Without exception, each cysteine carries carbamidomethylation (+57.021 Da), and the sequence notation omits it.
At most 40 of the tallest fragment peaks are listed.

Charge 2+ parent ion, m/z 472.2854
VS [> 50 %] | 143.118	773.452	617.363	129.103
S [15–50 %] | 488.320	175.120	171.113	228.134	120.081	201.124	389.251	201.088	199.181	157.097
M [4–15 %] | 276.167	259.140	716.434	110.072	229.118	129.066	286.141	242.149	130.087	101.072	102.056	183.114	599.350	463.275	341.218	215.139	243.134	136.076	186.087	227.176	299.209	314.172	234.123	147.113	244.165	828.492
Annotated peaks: 175.120 is y1, 276.167 is y2, 389.251 is y3, 488.320 is y4, 617.363 is y5, 716.434 is y6, 773.452 is y7, 171.113 is b2, 228.134 is b3, 259.140 is y2-17, 599.350 is y5-18, 143.118 is a2, 463.275 is precursor-18^2, 129.103 is int GV-28, 157.097 is int GV, 201.124 is int VE-28, 215.139 is int LT, 229.118 is int VE, 286.141 is int GVE, 102.056 is E immonium
Suggested sequence: GLGVEVLTR (0.90)
Modifications: none | Theoretical neutral mass: 942.5498 Da | Mass error: +6.8 ppm | Explained intensity: 75% | Bond coverage: 7 of 8 | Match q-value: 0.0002 | Protein: Nitrite reductase [NAD(P)H] (nit-6, P38681) | Residues: 238-246 | Order not shown by the fragments: G1-L2

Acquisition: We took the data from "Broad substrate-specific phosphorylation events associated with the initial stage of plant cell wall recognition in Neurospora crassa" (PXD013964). Derived from Neurospora crassa. Experimental condition: strain: FGSC 2489; genotype: wild type; medium: Vogel's salts, pre-grown on 2% sucrose; treatment: D-galacturonic acid + L-rhamnose; dose: 1 mM each; time: 2 minute. The proteins underwent trypsin digestion. Run on Q Exactive.